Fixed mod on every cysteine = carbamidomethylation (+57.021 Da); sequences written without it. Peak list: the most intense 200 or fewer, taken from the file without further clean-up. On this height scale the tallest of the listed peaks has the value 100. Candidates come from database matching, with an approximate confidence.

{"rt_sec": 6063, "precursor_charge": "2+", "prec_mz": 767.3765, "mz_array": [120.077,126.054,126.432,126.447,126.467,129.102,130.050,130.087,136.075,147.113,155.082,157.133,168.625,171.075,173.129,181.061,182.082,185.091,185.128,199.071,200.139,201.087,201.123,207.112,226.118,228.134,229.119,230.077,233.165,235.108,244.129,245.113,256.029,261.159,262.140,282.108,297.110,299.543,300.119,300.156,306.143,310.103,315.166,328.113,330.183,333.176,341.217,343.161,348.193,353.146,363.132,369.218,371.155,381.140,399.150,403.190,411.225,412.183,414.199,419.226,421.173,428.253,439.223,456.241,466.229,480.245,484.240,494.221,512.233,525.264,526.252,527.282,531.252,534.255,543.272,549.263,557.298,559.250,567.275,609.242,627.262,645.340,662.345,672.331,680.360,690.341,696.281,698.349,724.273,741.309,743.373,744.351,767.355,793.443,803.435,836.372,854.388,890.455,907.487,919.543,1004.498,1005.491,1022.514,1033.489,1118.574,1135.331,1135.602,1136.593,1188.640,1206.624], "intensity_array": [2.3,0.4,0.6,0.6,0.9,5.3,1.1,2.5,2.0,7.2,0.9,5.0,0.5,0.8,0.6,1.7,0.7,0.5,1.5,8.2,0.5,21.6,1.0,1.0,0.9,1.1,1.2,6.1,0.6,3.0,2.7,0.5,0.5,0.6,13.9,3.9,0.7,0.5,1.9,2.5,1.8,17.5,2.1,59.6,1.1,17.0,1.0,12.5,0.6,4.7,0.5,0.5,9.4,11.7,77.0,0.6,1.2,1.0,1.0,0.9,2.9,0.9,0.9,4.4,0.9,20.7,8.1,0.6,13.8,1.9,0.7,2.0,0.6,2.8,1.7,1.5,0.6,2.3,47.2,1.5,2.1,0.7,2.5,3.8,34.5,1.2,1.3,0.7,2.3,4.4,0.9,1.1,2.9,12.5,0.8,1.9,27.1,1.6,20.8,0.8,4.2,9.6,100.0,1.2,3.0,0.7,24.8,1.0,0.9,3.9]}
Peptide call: [Gln->pyro-Glu]-QSEAIDNLLSFADK
Posterior probability: 99%
PTMs: cyclisation to pyroglutamate on the N-terminus | Calculated monoisotopic mass: 1532.7359 Da | Matched intensity: 92% | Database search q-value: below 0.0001 | Protein: DNA topoisomerase 2 (SMACR_01010, A0A8S8ZW60) | Taxon: Sordaria macrospora | Observed mass: 1532.738 Da
Marked peaks: [(147.113, "y1"), (262.140, "y2"), (333.176, "y3"), (480.245, "y4"), (567.275, "y5"), (680.360, "y6"), (793.443, "y7"), (907.487, "y8"), (1022.514, "y9"), (1135.602, "y10"), (1206.624, "y11"), (199.071, "b2"), (328.113, "b3"), (399.150, "b4"), (512.233, "b5"), (627.262, "b6"), (741.309, "b7"), (854.388, "b8"), (129.102, "y1-H2O"), (130.087, "y1-NH3"), (244.129, "y2-H2O"), (245.113, "y2-NH3"), (315.166, "y3-H2O"), (549.263, "y5-H2O"), (662.345, "y6-H2O"), (890.455, "y8-NH3"), (1004.498, "y9-H2O"), (1005.491, "y9-NH3"), (1118.574, "y10-NH3"), (181.061, "b2-H2O"), (310.103, "b3-H2O"), (381.140, "b4-H2O"), (494.221, "b5-H2O"), (724.273, "b7-NH3"), (836.372, "b8-H2O"), (171.075, "a2"), (300.119, "a3"), (371.155, "a4"), (484.240, "a5"), (157.133, "int(AI-CO)"), (173.129, "int(LS-CO)"), (185.128, "int(AI)"), (200.139, "int(NL-CO)"), (201.087, "int(EA)"), (201.123, "int(LS)"), (207.112, "int(SF-CO)"), (228.134, "int(NL)"), (229.119, "int(ID)"), (230.077, "int(DN)"), (235.108, "int(SF)"), (300.156, "int(AID)"), (306.143, "int(SFA)"), (330.183, "int(LSF-H2O)"), (341.217, "int(NLL)"), (343.161, "int(IDN)"), (348.193, "int(LSF)"), (414.199, "int(AIDN)"), (419.226, "int(LSFA)"), (421.173, "int(SFAD)"), (428.253, "int(NLLS)"), (456.241, "int(IDNL)")]

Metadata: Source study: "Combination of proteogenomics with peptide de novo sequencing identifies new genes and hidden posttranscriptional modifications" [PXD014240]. The specimen is from Sordaria macrospora. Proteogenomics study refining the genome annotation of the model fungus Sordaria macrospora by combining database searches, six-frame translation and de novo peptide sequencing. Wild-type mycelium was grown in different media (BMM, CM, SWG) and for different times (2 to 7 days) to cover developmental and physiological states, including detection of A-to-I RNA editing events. The sample: strain: R19027 (wild type); genotype: wild type; genome: PRJNA391581; material: mycelium; time: 7 days; medium: BMM liquid medium; method: trypsin digestion, pH 8. Enzymatic digestion was performed using trypsin.